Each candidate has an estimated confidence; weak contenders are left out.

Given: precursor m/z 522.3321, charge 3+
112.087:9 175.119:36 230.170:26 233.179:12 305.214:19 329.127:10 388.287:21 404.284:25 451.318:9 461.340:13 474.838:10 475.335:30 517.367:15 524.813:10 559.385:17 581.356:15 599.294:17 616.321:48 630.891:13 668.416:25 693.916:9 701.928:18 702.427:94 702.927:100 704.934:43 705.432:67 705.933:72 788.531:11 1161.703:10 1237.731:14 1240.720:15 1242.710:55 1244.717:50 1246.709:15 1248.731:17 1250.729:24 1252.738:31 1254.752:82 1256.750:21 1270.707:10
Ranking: {"[+304.2071]-VLK[+304.2071]PAC[+57.0215]LR": "99%"}
Modifications: a TMTpro tag on the N-terminus, a TMTpro tag on K3 and carbamidomethylation on C6
Chemical formula: C58[13C]14H127N15[15N]4O16S
Intensity explained: 24%
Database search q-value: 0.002
Protein's organism: Homo sapiens
Termini: one end was not made by the enzyme
Residues whose order the peaks leave open: P4-A5, C6-L7
Labelled peaks: 175.119 y1 +R; 616.321 y5; 524.813 y6++ +K[+304.2071]; 1161.703 y7 +L; 581.356 y7++; 404.284 b1 +[+304.2071]-V; 517.367 b2 +L; 475.335 b3++ +K[+304.2071]; 559.385 b5++ +PA; 599.294 y5-NH3; 630.891 b6-NH3++; 329.127 int(PAC[+57.0215]); 112.087 imm. R-NH3; 305.214 intact tag

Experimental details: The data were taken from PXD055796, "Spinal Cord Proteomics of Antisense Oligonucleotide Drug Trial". Source organism: Homo sapiens. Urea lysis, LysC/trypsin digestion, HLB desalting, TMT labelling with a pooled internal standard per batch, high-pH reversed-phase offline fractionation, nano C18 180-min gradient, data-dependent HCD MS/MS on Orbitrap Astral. The sample: run type: fraction series; material: spinal cord tissue; extract: high-pH reversed-phase peptide fraction; fraction: 43. enzyme=trypsin. Fragmentation by HCD; spectra measured on Orbitrap Astral.